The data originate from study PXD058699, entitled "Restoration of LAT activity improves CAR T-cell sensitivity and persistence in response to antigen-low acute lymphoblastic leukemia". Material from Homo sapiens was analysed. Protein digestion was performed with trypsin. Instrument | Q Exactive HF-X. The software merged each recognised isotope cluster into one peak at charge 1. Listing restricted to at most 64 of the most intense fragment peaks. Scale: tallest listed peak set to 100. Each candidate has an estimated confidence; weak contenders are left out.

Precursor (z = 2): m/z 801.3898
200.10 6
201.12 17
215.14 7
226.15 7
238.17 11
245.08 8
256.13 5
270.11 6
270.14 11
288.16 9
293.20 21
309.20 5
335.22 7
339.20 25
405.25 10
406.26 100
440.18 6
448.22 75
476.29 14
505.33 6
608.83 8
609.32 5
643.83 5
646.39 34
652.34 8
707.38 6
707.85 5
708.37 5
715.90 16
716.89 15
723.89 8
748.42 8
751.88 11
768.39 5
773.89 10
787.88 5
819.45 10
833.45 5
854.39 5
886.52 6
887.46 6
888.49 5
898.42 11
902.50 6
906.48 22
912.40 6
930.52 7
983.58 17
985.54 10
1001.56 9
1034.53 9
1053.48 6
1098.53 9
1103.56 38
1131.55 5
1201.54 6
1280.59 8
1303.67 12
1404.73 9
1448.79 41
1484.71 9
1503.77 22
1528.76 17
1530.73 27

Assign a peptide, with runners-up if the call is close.
#1 SISLS[Phospho]QSAENVPASK[Label:2H(4)], 0.99

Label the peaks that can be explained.
201.12 b2 | 238.17 y2 | 256.13 internal PAS | 270.14 b3-H2O | 288.16 b3 | 309.20 y3 | 406.26 y4 | 505.33 y5 | 608.83 y12-H3PO4²⁺ | 652.34 y13-H3PO4²⁺ | 748.42 y7 | 819.45 y8 | 906.48 y9 | 1098.53 b11-H3PO4 | 1103.56 y11-H3PO4 | 1201.54 y11 | 1303.67 y13-H3PO4

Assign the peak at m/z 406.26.
That's y4 at m/z 406.26, in other words the last 4 residues (PASK), charge 1+.

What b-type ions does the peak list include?
b2 and b3.

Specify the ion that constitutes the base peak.
The ion y4 accounts for m/z 406.26: the last 4 residues (PASK), charge 1+.